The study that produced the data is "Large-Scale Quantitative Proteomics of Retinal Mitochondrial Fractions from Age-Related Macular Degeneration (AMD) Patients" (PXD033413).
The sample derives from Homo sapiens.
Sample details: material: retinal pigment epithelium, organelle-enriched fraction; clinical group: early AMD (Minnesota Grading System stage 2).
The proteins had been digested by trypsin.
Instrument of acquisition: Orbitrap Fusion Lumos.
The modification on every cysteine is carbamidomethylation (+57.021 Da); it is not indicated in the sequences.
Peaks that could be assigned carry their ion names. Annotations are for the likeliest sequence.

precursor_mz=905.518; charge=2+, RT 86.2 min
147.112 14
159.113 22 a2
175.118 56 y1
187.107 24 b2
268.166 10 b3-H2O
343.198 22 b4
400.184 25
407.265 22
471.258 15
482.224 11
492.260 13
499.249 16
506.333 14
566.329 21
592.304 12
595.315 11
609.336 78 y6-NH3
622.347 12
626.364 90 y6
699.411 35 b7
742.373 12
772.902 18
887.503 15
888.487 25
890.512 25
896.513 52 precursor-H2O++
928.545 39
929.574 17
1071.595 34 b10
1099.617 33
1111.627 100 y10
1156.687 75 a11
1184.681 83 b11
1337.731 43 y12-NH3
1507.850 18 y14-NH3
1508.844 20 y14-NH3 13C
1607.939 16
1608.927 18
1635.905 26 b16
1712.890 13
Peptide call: SVVGISRPFQIPPGSLR 0.90
Intensity explained: 65%
Cleavages seen: 6 of 16
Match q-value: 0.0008
Species: Homo sapiens
Stretches of unproven order: S1-V2, V3-G4, I5-R7, P8-Q10, P12-L16